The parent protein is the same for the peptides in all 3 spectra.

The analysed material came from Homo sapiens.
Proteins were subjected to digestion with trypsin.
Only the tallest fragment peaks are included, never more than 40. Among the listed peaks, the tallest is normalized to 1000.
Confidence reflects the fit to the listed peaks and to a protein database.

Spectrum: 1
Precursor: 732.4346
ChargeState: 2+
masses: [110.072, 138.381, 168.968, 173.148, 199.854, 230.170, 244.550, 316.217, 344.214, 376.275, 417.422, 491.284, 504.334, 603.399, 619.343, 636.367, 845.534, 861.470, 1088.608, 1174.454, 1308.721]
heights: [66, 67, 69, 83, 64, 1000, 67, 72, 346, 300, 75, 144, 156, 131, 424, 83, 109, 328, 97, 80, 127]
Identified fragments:
376.275  y1 +K(tmt)
504.334  y2 +Q
603.399  y3 +V
845.534  y5 +IE
344.214  b1 +(tmt)-N
491.284  b2 +F
619.343  b3 +Q
861.470  b5 +IE
1088.608  b7 +VQ
316.217  a1
230.170  intact tag
ID: (tmt)-NFQIEVQK(tmt)
Conf.: 0.99

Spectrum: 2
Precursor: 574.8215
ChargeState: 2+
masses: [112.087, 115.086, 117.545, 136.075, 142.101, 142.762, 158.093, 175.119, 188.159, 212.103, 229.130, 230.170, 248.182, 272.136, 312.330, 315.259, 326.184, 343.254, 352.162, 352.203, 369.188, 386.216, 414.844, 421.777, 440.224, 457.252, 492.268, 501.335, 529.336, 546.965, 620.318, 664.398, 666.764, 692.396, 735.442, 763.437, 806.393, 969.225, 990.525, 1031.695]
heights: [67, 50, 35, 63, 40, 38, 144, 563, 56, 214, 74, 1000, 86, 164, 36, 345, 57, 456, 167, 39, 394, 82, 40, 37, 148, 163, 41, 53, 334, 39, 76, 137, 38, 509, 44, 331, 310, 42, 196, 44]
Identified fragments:
175.119  y1 +R
386.216  y3 +PN
457.252  y4 +A
229.130  y4++
620.318  y5 +Y
806.393  y6 +W
343.254  b1 +(tmt)-L
529.336  b2 +W
692.396  b3 +Y
763.437  b4 +A
158.093  y1-NH3
272.136  y2-NH3
369.188  y3-NH3
440.224  y4-NH3
315.259  a1
501.335  a2
664.398  a3
735.442  a4
212.103  internal-PN
112.087  imm. R-NH3
136.075  imm. Y
230.170  intact tag
ID: (tmt)-LWYAPNR
Conf.: 0.90

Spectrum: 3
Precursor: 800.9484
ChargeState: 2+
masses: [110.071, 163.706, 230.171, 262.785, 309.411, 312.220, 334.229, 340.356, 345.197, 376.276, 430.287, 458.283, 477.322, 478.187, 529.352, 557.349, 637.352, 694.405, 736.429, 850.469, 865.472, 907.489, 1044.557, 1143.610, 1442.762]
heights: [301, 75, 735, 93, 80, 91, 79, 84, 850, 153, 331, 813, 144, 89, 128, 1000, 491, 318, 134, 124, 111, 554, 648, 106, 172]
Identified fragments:
376.276  y1 +K(tmt)
477.322  y2 +T
637.352  y3 +C(cam)
736.429  y4 +V
850.469  y5 +N
907.489  y6 +G
1044.557  y7 +H
1143.610  y8 +V
345.197  b1 +(tmt)-D
458.283  b2 +L
557.349  b3 +V
694.405  b4 +H
865.472  b6 +GN
430.287  a2
529.352  a3
110.071  imm. H
230.171  intact tag
ID: (tmt)-DLVHGNVC(cam)TK(tmt)
Conf.: 0.99

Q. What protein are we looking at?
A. Tyrosine-protein kinase JAK1 (JAK1, P23458).

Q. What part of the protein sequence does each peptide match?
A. LWYAPNR (87-93), NFQIEVQK (497-504), DLVHGNVCTK (709-718).

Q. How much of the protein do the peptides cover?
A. The protein has 1154 residues and they cover 25 of them (2%).